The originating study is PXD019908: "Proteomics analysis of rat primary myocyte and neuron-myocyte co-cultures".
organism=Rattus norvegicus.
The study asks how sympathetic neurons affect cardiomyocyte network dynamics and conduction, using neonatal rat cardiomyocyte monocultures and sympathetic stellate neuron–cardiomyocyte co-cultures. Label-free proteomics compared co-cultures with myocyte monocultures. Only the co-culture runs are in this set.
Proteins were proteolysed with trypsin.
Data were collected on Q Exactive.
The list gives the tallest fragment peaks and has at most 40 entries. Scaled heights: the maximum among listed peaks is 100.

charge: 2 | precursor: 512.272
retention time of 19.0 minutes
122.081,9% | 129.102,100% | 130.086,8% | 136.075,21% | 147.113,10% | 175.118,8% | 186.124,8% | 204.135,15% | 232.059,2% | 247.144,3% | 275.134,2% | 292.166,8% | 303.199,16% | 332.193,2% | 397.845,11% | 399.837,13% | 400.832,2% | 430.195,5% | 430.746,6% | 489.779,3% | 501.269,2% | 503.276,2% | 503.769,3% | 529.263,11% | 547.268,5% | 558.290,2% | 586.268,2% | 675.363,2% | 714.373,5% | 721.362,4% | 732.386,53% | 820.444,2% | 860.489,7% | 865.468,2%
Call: YKGKEDVGK, 90%
Matched intensity: 82%
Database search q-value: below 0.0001
Source protein: Protein RER1 (Rer1, Q498C8)
Protein positions: 184-192
Taxon: Rattus norvegicus
Stretches of unproven order: E5-D6
Ion assignments: {"129.102": "y1-18", "732.386": "y7", "136.075": "immonium Y", "303.199": "y3", "204.135": "y2", "529.263": "y5-18", "147.113": "y1", "186.124": "y2-18", "292.166": "b2", "130.086": "y1-17", "860.489": "y8", "430.746": "y8(2+)", "714.373": "y7-18", "430.195": "internal GKED", "547.268": "y5", "721.362": "b6", "503.769": "precursor-17(2+)", "275.134": "b2-17", "503.276": "precursor-18(2+)", "675.363": "y6"}